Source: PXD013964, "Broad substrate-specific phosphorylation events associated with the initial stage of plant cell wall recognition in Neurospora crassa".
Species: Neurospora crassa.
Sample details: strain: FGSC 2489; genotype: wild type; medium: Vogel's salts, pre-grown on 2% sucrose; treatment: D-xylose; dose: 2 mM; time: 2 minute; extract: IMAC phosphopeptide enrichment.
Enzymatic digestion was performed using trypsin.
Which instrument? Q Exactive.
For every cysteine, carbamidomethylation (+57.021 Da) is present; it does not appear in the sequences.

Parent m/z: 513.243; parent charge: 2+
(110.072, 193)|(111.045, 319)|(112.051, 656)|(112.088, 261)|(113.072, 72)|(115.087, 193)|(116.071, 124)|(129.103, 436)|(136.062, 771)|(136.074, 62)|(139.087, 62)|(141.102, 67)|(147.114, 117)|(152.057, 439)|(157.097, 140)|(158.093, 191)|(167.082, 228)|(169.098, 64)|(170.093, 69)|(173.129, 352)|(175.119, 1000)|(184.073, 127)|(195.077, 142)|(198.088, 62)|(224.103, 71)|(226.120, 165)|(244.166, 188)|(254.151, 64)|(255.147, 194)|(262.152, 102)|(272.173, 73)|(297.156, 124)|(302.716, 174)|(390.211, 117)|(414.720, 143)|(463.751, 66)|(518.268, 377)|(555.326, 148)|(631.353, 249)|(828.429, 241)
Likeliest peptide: VGS(ph)AIQQSR (0.99)
Modified residues: phosphorylation on S3
Elemental formula: C38H69N14O17P
Backbone bonds with an ion: 6 of 8
Protein's organism: Neurospora crassa
Annotated peaks: 175.119 = y1, 129.103 = a2, 518.268 = y4, 112.088 = Imm-R-NH3, 631.353 = y5, 828.429 = y8-H3PO4, 158.093 = y1-NH3, 226.120 = b3-H3PO4, 414.720 = y8-H3PO4++, 157.097 = b2, 297.156 = b4-H3PO4, 390.211 = y3, 262.152 = y2, 139.087 = b2-H2O